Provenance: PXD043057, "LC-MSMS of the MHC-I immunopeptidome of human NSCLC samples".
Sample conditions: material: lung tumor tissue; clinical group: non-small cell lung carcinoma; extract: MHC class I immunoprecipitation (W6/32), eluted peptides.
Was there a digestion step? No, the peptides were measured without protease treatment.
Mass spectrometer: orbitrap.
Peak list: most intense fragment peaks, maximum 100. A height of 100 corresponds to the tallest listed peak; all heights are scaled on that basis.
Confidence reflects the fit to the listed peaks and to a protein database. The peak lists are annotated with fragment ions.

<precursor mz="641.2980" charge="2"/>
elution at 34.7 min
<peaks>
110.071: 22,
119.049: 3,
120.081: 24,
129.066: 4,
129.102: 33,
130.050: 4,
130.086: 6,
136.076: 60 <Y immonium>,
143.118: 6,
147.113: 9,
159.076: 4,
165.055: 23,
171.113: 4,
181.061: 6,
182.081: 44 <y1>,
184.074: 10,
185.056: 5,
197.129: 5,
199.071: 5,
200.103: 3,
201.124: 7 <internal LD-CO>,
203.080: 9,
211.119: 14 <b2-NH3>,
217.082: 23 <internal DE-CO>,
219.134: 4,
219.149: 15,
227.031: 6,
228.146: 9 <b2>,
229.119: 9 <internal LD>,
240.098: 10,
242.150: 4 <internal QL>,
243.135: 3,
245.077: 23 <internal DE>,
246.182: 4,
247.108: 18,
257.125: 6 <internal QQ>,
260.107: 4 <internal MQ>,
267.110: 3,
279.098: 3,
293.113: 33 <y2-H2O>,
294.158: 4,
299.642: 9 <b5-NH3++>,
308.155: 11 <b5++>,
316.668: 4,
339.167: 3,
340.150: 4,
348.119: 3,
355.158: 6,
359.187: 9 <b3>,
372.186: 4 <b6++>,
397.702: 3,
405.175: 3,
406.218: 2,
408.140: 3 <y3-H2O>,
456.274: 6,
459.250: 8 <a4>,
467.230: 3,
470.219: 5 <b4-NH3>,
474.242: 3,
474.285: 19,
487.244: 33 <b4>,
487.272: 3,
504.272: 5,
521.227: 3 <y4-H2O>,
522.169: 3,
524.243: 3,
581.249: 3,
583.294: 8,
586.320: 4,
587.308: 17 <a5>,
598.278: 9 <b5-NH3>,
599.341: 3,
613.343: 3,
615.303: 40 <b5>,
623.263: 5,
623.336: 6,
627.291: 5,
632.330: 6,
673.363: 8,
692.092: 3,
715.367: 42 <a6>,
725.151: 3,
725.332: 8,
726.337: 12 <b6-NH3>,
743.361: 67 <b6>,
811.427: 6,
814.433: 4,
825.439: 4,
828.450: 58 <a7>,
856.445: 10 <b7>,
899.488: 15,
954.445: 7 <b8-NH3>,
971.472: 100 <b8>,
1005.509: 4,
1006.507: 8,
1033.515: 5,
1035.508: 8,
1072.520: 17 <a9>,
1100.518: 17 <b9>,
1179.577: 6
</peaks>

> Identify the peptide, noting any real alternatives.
{"ARMQQQLDEY": "99%"}